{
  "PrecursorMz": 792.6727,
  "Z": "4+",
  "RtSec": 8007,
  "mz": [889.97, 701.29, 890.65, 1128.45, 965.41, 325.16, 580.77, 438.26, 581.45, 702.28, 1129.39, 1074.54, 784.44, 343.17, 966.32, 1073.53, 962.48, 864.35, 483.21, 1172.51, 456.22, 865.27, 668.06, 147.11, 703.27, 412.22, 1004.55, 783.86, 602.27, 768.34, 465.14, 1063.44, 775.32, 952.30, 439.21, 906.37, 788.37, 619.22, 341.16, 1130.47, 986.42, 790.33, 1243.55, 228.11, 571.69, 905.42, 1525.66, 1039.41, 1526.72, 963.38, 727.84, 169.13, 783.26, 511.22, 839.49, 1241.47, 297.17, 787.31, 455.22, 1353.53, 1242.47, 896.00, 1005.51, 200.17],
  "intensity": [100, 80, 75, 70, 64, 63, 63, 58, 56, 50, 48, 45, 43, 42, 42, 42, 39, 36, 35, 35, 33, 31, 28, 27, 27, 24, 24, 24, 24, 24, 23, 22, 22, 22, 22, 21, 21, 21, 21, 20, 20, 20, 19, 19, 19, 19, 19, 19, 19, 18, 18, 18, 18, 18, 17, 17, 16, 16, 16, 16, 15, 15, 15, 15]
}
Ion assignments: 147.11: y1 +K; 602.27: y6; 790.33: y8 +ST; 905.42: y9 +N[+0.9840]; 962.48: y10 +G; 1063.44: y11 +T; 580.77: y12^2 +P; 889.97: y18^2; 1039.41: y21^2 +EGL; 896.00: y28^3; 483.21: b6; 906.37: b11; 1004.55: b22^2; 619.22: b8-H2O; 952.30: b21-H2O^2; 455.22: a6; 963.38: y10 isotope
Possible peptides:
  ASAGPVPGAVVIAEGLHPSLPSPTGN[+0.9840]STPLGTSK (good, 85%)
  something else (speculative, 15%)
Mods: deamidation on N26; Mass error: +3.4 ppm; Matched intensity: 25%; Source protein: TBC1 domain family member 10B (Tbc1d10b, Q8BHL3); Protein positions: 672-705; Species: Mus musculus; Precursor neutral mass: 3166.662 Da; Stretches of unproven order: A1-V6, P7-V11, I12-A13, E14-L16, H17-S22, S27-T28, P29-S33

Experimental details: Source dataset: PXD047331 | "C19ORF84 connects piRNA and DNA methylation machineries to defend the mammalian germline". Sample species: Mus musculus. Enzyme used for proteolysis: trypsin. The measurements used Orbitrap Fusion Lumos as the mass spectrometer and HCD for fragmentation. Low-resolution MS/MS; allow 0.5 m/z on fragment masses.